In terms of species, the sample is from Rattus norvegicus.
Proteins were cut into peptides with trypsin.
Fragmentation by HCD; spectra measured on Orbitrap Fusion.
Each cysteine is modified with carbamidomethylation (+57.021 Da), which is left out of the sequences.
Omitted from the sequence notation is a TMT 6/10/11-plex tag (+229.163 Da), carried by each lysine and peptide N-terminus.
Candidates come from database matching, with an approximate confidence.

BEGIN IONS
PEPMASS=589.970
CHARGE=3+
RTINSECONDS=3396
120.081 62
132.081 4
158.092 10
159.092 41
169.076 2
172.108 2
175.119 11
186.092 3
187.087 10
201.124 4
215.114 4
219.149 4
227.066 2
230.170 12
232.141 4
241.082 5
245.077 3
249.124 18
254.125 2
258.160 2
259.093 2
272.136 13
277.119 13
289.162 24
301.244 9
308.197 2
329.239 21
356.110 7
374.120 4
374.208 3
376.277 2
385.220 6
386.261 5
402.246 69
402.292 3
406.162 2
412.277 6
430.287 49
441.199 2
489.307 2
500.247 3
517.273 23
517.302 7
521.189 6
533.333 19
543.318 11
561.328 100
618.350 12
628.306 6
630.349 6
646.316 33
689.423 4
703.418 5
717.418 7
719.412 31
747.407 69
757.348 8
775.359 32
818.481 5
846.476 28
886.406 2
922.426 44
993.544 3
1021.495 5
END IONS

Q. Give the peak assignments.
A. b3 (561.328); b4 (747.407); y4 (402.246); immonium F (120.081); b2 (430.287); y8 (922.426); immonium W (159.092); y6 (646.316); y7 (775.359); a4 (719.412); b5 (846.476); y3 (289.162); y5 (517.273); b1 (329.239); a3 (533.333); FE-CO internal (249.124); FE internal (277.119); y3-NH3 (272.136); intact tag (230.170); y1 (175.119); b3-H2O (543.318); y1-NH3 (158.092); a1 (301.244); y7-H2O (757.348); EED-H2O internal (356.110); FEED internal (521.189); y6-H2O (628.306); y4-NH3 (385.220); b2-H2O (412.277); y9 (1021.495); a5 (818.481); EE-H2O internal (241.082); y2 (232.141); EED internal (374.120); y2-NH3 (215.114); ED internal (245.077); y5-NH3 (500.247); a2 (402.292); b6 (993.544); FEE internal (406.162); ED-H2O internal (227.066); EE internal (259.093)

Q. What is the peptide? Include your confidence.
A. VTMWVFEEDIGGR
Confidence in the match: 99%

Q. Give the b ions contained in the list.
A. b1, b2, b3, b4, b5 and b6.

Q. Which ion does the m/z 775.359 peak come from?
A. Ion: y7. m/z: 775.359. Corresponds to the last 7 residues (EEDIGGR), charge 1+.